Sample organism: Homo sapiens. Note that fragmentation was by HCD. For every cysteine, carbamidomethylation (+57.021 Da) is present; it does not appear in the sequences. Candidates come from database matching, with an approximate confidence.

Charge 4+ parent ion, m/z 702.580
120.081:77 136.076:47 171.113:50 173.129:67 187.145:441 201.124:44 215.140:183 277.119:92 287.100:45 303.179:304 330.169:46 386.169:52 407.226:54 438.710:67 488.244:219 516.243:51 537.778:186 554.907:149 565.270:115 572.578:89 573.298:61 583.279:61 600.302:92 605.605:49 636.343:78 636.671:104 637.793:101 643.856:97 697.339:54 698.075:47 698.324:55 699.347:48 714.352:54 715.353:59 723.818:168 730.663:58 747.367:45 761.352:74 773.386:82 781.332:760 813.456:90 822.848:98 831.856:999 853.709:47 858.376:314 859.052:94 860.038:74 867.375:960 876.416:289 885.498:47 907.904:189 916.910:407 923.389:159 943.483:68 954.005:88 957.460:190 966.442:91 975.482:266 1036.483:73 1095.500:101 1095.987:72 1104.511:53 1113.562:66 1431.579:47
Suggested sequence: TIDNGVFEVVATN(deam)GDTHLGGEDFDQR (99%)
Molecular formula: C119H179N33O46
Backbone bonds with an ion: 15 of 25
From protein: Endoplasmic reticulum chaperone BiP (HSPA5, P11021)
Location: 236-261
Neutral mass: 2806.291 Da
Order not fixed by the main ion series: T1-I2, N4-V6, G14-D15, T16-H17, G19-D22, F23-D24, Q25-R26
Matched peaks:
120.081 77 immonium F
136.076 47 n/a
171.113 50 internal-VA
173.129 67 n/a
187.145 441 a2
201.124 44 n/a
215.140 183 b2
277.119 92 internal-FE
287.100 45 internal-DNG
303.179 304 y2
330.169 46 b3
386.169 52 internal-DNGV
407.226 54 n/a
438.710 67 n/a
488.244 219 n/a
516.243 51 n/a
537.778 186 n/a
554.907 149 y15+++
565.270 115 y4
572.578 89 n/a
573.298 61 n/a
583.279 61 b6-NH3
600.302 92 b6
605.605 49 n/a
636.343 78 n/a
636.671 104 n/a
637.793 101 y11++
643.856 97 n/a
697.339 54 n/a
698.075 47 precursor-H2O++++
698.324 55 precursor-NH3++++
699.347 48 n/a
714.352 54 n/a
715.353 59 n/a
723.818 168 y13++
730.663 58 n/a
747.367 45 b7
761.352 74 n/a
773.386 82 n/a
781.332 760 y14++
813.456 90 n/a
822.848 98 y15-H2O++
831.856 999 y15++
853.709 47 n/a
858.376 314 y16-H2O++
859.052 94 n/a
860.038 74 n/a
867.375 960 y16++
876.416 289 b8
885.498 47 n/a
907.904 189 y17-H2O++
916.910 407 y17++
923.389 159 y8
943.483 68 n/a
954.005 88 n/a
957.460 190 n/a
966.442 91 y18++
975.482 266 b9
1036.483 73 y9
1095.500 101 y20-H2O++
1095.987 72 y20-NH3++
1104.511 53 n/a
1113.562 66 n/a
1431.579 47 n/a